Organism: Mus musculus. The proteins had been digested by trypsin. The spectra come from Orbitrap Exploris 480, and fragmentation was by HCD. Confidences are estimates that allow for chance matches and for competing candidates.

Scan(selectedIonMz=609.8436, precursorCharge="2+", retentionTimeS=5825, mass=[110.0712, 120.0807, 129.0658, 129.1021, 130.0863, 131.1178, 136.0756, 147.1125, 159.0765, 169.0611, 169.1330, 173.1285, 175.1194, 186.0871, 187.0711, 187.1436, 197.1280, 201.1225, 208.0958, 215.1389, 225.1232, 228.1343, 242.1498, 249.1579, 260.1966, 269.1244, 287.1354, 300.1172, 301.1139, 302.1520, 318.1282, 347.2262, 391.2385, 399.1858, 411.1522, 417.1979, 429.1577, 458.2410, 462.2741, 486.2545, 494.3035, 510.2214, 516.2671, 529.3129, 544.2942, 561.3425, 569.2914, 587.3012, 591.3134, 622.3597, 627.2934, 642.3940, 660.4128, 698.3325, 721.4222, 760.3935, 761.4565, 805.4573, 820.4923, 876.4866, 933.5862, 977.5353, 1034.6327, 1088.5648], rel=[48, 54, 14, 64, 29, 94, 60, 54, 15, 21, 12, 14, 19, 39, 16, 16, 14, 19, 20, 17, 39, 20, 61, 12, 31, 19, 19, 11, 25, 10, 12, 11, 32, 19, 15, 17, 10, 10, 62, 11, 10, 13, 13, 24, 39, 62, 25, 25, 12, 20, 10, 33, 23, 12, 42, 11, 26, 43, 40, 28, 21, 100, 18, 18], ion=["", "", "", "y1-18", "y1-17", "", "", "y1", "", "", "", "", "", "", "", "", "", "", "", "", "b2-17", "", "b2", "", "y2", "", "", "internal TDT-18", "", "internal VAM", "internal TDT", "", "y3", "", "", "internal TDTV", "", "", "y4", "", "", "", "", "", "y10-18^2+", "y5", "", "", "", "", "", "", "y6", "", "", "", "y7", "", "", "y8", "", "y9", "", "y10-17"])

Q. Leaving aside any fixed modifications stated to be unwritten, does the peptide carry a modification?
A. None.

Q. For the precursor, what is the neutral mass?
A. It comes to 1217.673 Da, via (m/z − 1.00728) × 2.

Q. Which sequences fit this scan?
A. IQTDTVVAMLK [very high, 99%]
Likely co-fragmented peptide: DANLYISGLPR [z=2] - y1 175.1194, b2 187.0711, b3 301.1139, y5 529.3129, y6 642.3940, y7 805.4573